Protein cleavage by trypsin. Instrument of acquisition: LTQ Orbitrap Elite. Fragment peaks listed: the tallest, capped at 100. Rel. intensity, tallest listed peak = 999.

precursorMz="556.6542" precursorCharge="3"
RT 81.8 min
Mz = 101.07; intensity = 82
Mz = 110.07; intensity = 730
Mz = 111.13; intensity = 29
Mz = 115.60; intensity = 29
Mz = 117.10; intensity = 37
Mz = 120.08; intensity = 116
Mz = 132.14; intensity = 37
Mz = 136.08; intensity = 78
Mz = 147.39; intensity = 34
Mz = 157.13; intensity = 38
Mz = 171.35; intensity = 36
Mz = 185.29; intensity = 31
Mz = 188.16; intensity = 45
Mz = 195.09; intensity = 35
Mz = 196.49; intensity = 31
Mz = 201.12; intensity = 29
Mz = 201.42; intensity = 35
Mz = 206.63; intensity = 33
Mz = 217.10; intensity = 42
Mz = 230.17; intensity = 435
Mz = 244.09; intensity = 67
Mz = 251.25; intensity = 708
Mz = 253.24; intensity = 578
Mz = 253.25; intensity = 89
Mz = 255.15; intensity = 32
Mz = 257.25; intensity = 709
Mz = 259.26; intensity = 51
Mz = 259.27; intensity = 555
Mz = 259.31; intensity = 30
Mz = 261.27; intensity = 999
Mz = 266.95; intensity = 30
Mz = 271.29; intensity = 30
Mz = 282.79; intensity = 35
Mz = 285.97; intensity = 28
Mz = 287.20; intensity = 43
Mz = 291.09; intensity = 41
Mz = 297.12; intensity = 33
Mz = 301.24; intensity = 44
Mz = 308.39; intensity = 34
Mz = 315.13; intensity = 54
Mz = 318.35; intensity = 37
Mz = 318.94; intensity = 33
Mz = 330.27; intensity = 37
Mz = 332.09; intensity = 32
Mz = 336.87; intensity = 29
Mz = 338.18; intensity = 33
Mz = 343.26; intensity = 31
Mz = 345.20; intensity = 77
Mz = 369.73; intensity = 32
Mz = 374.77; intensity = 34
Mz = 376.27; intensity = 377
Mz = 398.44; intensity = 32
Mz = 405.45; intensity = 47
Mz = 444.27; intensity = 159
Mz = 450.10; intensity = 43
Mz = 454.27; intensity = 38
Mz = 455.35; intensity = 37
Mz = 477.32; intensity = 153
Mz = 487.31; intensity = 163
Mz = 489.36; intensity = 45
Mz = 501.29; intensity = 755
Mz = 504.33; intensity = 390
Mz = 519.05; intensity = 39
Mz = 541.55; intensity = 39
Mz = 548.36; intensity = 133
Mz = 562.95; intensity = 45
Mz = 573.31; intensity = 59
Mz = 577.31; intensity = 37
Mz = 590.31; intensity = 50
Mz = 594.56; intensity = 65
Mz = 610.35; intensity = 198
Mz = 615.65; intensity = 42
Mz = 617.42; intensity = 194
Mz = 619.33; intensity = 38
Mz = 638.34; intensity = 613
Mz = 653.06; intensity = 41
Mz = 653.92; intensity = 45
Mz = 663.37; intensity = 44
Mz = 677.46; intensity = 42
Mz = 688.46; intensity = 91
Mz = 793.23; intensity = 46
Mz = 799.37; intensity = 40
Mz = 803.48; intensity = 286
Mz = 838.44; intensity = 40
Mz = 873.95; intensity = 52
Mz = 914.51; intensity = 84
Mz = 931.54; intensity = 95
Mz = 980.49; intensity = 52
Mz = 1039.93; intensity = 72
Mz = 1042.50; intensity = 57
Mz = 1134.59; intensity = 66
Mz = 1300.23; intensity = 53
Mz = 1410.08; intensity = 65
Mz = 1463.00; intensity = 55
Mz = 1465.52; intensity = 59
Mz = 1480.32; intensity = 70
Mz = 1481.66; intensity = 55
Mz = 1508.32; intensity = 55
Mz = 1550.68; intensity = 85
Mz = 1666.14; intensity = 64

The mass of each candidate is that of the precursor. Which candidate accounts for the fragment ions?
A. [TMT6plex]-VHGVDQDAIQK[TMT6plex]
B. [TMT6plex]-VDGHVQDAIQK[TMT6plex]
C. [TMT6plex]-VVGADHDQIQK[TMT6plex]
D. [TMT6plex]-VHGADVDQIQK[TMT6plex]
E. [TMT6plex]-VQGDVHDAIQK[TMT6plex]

Option B. How many b and y ions match? 7 for A, 10 for B, 3 for C, 3 for D and 6 for E.

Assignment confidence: 99%
Peaks accounted for:
  101.07 immonium Q
  110.07 immonium H
  230.17 intact tag
  301.24 a1
  315.13 QDA internal
  376.27 y1
  444.27 b2
  487.31 y2-NH3
  501.29 b3
  504.33 y2
  610.35 a4
  617.42 y3
  638.34 b4
  688.46 y4
  803.48 y5
  914.51 y6-NH3
  931.54 y6
  980.49 b7